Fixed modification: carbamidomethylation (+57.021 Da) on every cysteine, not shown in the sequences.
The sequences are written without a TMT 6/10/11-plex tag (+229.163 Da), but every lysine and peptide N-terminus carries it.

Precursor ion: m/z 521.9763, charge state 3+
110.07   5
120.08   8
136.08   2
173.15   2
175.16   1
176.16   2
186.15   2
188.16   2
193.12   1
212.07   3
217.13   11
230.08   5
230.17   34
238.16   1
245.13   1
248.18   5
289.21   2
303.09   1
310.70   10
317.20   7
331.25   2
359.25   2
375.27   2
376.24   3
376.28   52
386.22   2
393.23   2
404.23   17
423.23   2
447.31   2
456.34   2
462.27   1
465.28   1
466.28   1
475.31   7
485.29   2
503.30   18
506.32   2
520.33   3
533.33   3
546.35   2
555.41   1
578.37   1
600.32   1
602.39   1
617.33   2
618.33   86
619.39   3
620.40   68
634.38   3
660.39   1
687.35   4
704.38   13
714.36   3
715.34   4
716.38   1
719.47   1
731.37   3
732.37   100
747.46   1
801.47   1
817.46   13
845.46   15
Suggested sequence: SSVDNLVPFK
P(correct): 99%
Could also be: none in contention
Molecular formula: C66[13C]8H120N14[15N]2O20
Calculated mass: 1562.9074 Da
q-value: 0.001
Organism: Plasmodium falciparum
Order not fixed by the main ion series: P8-F9
Fragment annotation:
mz,ion
376.28,y1
620.40,y3
310.70,y3++
719.47,y4
317.20,b1
404.23,b2
503.30,b3
618.33,b4
732.37,b5
845.46,b6
359.25,y1-NH3
506.32,y2-NH3
602.39,y3-H2O
465.28,y6-NH3++
386.22,b2-H2O
485.29,b3-H2O
600.32,b4-H2O
714.36,b5-H2O
715.34,b5-NH3
289.21,a1
376.24,a2
475.31,a3
704.38,a5
817.46,a6
217.13,int PF-CO
230.08,int DN
245.13,int PF
120.08,imm F
230.17,whole tag

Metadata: Sample species: Plasmodium falciparum. Conditions of this sample: run type: fraction series; material: live cells; treatment: SC83288 dose series and vehicle (DMSO); thermal challenge temperature: 37 °C; TMT channels: 10-point SC83288 concentration range and DMSO; fraction: 8. Protein cleavage by trypsin. The spectra come from Q Exactive, and fragmentation was by HCD.